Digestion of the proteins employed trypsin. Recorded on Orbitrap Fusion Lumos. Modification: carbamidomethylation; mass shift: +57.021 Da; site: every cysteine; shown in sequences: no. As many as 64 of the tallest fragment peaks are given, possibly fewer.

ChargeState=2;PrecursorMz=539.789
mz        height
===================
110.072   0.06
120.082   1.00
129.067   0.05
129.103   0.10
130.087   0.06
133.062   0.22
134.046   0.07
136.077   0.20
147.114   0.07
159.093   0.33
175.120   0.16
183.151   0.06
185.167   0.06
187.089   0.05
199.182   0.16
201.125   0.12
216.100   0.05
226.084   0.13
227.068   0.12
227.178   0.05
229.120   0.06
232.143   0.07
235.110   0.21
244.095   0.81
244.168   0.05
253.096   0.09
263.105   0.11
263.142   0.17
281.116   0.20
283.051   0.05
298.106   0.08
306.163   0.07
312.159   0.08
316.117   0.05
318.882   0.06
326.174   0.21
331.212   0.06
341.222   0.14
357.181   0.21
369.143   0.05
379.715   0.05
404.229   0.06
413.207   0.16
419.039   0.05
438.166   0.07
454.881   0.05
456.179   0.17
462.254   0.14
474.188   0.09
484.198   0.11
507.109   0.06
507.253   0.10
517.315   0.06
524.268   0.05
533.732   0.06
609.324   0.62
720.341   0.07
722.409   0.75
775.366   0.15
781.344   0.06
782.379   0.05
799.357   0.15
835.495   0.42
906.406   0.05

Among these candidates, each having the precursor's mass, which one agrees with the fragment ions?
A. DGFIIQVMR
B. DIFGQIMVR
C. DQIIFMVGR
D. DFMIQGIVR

C, DQIIFMVGR.

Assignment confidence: 99%
Fragment ions:
120.08,F immonium
175.12,y1
199.18,II-CO internal
216.10,a2
226.08,b2-H2O
227.07,b2-NH3
227.18,II internal
232.14,y2
244.10,b2
331.21,y3
357.18,b3
462.25,y4
609.32,y5
722.41,y6
835.50,y7